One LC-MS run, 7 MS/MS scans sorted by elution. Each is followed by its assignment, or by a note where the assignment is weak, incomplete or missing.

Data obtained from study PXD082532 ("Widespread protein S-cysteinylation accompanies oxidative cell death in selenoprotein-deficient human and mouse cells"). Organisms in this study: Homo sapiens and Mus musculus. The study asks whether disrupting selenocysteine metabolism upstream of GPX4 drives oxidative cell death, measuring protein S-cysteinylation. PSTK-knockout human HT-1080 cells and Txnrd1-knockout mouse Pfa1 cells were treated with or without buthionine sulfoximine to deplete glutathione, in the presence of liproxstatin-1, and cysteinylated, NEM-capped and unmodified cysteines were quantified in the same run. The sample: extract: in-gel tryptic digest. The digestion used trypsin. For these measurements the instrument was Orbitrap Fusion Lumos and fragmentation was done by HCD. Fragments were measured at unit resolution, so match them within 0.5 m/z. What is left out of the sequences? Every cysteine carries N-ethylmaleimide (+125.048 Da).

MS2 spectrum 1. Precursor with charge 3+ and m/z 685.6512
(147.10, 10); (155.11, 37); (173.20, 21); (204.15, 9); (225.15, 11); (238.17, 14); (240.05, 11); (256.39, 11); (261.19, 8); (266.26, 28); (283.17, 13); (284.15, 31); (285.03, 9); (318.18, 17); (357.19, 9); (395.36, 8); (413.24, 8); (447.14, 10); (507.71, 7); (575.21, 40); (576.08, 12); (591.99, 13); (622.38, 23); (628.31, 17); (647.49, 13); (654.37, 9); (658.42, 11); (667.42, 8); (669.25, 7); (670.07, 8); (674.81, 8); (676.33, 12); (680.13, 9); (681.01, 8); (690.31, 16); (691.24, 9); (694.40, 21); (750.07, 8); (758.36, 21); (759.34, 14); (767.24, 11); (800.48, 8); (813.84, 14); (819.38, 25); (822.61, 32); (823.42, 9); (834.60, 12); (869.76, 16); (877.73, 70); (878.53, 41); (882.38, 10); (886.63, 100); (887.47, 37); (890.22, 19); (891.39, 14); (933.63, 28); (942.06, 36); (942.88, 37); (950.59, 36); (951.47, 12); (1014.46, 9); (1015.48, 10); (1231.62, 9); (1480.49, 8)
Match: (ac)-LQQQQRPEDAEDGAEGGGK - probable
Modified residues: acetylation on the N-terminus | Organism: Homo sapiens
Peak annotations:
y17^2+	886.63
y7	575.21
y18^2+	950.59
y16^2+	822.61
b2	284.15
y9	819.38
y15^2+	758.36
y14^2+	694.40
y4	318.18
y8	690.31
b15^2+	869.76
y7 M+1	576.08
y5	447.14
y1	147.10
y8 M+1	691.24
y13	1231.62
y2	204.15
b11-NH3^2+ or b11-H2O^2+	674.81
y3	261.19
b3-NH3	395.36
b12	1480.49

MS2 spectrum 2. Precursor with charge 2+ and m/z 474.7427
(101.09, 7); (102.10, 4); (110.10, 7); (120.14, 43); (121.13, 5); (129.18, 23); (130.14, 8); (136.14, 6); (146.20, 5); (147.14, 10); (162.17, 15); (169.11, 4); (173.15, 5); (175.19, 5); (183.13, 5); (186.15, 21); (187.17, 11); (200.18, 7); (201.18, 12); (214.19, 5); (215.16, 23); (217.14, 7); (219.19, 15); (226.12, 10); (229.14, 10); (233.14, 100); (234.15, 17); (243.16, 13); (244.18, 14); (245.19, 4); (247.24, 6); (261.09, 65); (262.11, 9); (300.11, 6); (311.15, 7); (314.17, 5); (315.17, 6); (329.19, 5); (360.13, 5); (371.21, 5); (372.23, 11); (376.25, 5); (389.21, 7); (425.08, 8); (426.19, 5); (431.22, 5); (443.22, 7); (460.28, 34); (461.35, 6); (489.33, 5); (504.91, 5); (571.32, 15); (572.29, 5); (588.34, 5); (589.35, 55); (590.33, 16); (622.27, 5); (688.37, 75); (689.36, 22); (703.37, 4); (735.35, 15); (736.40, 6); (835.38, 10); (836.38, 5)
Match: (ac)-AFVEAQNK - probable
Modified residues: acetylation on the N-terminus
Peak annotations:
a2	233.14
y6	688.37
b2 or y2	261.09
y5	589.35
imm F	120.14
y4	460.28
y1-H2O	129.18
y6 M+1	689.36
y5 M+1	590.33
y5-H2O	571.32
y2-NH3	244.18
b2-H2O or y2-H2O	243.16
y3-NH3	372.23
y7	835.38
y1	147.14
y4-NH3	443.22
y3	389.21
y7 M+1	836.38
b4	489.33
y3-H2O	371.21
b3	360.13

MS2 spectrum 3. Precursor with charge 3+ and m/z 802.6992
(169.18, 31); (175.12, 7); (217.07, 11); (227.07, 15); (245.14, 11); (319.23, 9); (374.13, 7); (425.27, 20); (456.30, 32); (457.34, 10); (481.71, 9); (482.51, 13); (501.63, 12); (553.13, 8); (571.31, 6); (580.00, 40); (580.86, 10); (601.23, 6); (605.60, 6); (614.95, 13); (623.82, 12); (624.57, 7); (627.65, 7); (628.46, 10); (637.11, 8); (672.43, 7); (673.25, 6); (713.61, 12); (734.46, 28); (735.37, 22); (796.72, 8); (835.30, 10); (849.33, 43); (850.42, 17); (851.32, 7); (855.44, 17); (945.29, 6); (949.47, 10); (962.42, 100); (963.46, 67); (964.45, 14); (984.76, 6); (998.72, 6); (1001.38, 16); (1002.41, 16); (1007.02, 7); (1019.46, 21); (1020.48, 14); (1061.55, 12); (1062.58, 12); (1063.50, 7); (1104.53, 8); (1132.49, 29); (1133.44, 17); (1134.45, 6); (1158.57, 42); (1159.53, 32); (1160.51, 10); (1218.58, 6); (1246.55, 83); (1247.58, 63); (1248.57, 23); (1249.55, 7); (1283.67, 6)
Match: EPSYPGGLYPAPAAACPYACR selected as M+2 - likely
Peak annotations:
y6	962.42
y6 M+1	963.46
y3-H2O	456.30
b11	1132.49
y5	734.46
b11 M+1	1133.44
b19^2+	1001.38
b2	227.07
b10	1061.55
y3-H2O M+1	457.34
y6^2+	481.71
y4^2+	319.23
y10^2+ or y4	637.11
y8	1104.53
y1	175.12
y11^2+	672.43
y6-NH3	945.29

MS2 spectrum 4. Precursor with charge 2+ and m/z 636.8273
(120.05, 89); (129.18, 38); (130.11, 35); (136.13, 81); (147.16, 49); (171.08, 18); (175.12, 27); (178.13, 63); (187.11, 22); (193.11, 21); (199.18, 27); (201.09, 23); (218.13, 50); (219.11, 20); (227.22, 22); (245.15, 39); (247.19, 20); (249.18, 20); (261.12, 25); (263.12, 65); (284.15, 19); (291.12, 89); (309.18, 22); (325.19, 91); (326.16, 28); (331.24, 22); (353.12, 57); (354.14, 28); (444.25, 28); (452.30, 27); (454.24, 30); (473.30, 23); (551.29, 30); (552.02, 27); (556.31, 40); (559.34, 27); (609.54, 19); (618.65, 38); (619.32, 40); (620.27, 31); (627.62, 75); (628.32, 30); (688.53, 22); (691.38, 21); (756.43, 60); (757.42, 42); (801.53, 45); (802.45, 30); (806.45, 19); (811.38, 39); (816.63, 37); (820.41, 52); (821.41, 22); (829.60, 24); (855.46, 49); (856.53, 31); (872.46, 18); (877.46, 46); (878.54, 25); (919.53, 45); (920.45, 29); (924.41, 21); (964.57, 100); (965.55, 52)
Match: (ac)-EHYLEDILAK - likely
Peak annotations:
y8	964.57
b2-H2O	291.12
imm Y	136.13
p-H2O^2+	627.62
y8 M+1	965.55
y2	218.13
y1	147.16
y7	801.53
y1-H2O	129.18
b3-H2O	454.24
y9^2+	551.29
y4 or a3	444.25
y5	559.34
y2-NH3	201.09
b2	309.18
y3	331.24
y6	688.53
b7-H2O	924.41

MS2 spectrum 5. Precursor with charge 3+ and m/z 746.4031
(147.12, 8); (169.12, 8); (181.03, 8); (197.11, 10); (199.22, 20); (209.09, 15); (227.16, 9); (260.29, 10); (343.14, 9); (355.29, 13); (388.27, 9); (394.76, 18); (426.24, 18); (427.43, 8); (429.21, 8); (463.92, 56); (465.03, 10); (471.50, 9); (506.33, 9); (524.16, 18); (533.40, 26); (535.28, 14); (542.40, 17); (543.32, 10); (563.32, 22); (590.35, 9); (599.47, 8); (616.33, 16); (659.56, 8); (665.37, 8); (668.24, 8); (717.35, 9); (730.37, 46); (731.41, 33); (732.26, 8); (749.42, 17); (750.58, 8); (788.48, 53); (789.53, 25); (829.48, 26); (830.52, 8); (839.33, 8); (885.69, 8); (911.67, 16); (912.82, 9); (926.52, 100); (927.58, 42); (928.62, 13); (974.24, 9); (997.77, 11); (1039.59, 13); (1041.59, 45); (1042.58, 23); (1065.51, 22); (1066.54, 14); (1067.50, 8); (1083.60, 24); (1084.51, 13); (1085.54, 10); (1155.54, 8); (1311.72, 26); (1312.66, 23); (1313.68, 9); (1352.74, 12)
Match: (ac)-LAQAHPAGPPTLDPVNDLQLK - likely
Peak annotations:
y8	926.52
y8^2+	463.92
b8	788.48
y6	730.37
y9	1041.59
y8 M+1	927.58
y7	829.48
b13	1311.72
b11-H2O^2+	533.40
b11	1083.60
b13 M+1	1312.66
y9 M+1	1042.58
b5	563.32
a2	199.22
b8^2+	394.76
b4	426.24
b11^2+	542.40
y5	616.33
b2-H2O	209.09
a5	535.28
b11 M+1	1084.51
b3	355.29
y12	1352.74
y2	260.29
y3	388.27
b2	227.16
y1	147.12
y7 M+1	830.52

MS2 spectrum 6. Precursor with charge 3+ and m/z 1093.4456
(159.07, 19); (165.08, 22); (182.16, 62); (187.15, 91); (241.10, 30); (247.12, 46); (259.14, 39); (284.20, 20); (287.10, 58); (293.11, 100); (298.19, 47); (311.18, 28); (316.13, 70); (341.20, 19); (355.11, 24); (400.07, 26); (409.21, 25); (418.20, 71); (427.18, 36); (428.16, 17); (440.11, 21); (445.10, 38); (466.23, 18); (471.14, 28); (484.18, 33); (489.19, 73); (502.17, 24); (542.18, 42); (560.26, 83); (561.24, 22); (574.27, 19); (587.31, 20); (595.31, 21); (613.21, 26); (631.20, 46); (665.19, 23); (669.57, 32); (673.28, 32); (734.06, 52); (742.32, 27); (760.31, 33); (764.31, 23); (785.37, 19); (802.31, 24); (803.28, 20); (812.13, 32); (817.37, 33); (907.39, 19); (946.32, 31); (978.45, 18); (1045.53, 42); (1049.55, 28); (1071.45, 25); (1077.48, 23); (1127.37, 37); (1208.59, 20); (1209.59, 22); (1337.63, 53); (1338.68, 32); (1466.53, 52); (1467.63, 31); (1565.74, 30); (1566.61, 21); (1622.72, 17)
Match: (ac)-EDMAALEKDYEEVGVDSVEGEGEEEGEEY - probable
Modified residues: acetylation on the N-terminus
Peak annotations:
b5	560.26
b4	489.19
b3	418.20
y1	182.16
b2	287.10
b11	1337.63
b12^2+	734.06
b12	1466.53
b9	1045.53
a2	259.14
y10	1127.37
b11 M+1	1338.68
b14^2+	812.13
b6	673.28
b11^2+	669.57
b12 M+1	1467.63
b13	1565.74
b4-H2O	471.14
y2	311.18
b7	802.31
y1-NH3	165.08
b5 M+1	561.24
b13 M+1	1566.61
y3	440.11
b10	1208.59
b7-NH3	785.37
b14	1622.72

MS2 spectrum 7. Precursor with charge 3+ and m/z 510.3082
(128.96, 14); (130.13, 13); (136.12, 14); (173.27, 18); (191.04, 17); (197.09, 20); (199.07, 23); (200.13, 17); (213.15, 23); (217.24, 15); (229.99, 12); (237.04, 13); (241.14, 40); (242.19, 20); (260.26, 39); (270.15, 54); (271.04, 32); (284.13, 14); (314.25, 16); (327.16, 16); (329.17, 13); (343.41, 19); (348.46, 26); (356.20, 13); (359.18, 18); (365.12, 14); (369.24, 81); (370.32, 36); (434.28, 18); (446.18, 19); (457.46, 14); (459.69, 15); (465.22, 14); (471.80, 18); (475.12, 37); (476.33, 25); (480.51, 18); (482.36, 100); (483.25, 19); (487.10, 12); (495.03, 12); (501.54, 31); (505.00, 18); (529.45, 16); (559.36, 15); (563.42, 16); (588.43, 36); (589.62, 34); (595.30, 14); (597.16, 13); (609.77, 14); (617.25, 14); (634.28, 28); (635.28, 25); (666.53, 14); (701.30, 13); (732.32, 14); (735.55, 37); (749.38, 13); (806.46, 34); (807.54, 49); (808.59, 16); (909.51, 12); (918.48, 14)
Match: (ac)-INVLLQAFISQLK - probable
Modified residues: acetylation on the N-terminus
Peak annotations:
b4	482.36
b3	369.24
b2	270.15
y2	260.26
y6	735.55
y5	588.43
y7	806.46
b4 M+1	483.25